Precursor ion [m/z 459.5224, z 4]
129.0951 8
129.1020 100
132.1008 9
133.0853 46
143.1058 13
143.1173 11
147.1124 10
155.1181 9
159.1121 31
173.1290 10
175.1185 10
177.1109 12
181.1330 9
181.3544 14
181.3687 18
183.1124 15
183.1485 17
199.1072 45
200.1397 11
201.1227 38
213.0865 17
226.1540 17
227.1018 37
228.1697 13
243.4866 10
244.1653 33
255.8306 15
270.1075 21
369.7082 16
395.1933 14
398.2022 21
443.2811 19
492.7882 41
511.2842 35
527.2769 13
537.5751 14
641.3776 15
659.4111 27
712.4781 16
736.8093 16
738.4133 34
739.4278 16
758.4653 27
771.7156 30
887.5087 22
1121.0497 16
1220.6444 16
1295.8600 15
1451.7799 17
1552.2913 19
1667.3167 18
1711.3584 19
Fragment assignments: 147.1124 = y1 +K | 244.1653 = y2 +P | 659.4111 = y6 | 758.4653 = y7 +V | 887.5087 = y8 +E | 492.7882 = y9(2+) +P | 511.2842 = b5 | 738.4133 = b7 +IN | 369.7082 = b7(2+) | 129.1020 = y1-H2O | 226.1540 = y2-H2O | 270.1075 = internal-GPD | 398.2022 = internal-KGPD
Candidate: LKGPDINLPEVSVKTPK (almost certain, 99%)
Mods: none
Molecular formula: C83H143N21O25
Calculated mass: 1834.0564 Da
Intensity explained: 37%
Bond coverage: 8 of 16
From protein: AHNAK nucleoprotein (Ahnak, E9Q616)
Protein's organism: Mus musculus

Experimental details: Taxon: Mus musculus. Cleavage enzyme: trypsin. Measurements were performed with Q Exactive as the instrument.